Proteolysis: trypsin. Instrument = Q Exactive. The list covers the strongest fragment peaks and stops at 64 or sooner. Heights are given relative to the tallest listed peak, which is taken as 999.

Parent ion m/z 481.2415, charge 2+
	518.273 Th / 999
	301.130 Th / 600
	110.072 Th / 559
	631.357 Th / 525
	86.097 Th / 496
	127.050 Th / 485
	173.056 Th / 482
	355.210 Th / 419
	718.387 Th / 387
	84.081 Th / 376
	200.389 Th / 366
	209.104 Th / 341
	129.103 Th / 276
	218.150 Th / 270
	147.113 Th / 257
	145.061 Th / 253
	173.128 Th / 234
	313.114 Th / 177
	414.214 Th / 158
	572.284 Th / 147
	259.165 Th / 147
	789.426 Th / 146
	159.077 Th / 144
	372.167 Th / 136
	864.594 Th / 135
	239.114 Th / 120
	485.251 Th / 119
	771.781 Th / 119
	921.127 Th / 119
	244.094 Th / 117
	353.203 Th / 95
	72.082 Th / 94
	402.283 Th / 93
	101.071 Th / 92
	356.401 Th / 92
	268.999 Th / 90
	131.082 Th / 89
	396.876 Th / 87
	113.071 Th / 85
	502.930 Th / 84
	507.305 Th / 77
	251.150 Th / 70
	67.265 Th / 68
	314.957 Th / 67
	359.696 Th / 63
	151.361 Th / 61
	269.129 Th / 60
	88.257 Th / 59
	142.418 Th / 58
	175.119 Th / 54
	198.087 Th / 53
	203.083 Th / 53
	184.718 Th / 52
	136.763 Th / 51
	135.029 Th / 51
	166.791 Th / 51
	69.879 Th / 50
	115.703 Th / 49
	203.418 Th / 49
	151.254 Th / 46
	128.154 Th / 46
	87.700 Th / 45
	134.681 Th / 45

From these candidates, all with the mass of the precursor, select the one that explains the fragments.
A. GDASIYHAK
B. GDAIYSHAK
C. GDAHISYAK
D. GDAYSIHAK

Answer: A
b and y ions with a match: 10 for A, 8 for B, 7 for C and 8 for D.

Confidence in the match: almost certain
Fragment assignments: 84.081 K-NH3 immonium; 86.097 L/I immonium; 110.072 H immonium; 129.103 y1-H2O; 131.082 int AS-CO; 145.061 a2; 147.113 y1; 159.077 int AS; 173.056 b2; 209.104 int HA; 218.150 y2; 244.094 b3; 301.130 int YH; 313.114 b4-H2O; 355.210 y3; 359.696 y6 2+; 372.167 int YHA; 414.214 int IYH; 485.251 int IYHA; 518.273 y4; 631.357 y5; 718.387 y6; 789.426 y7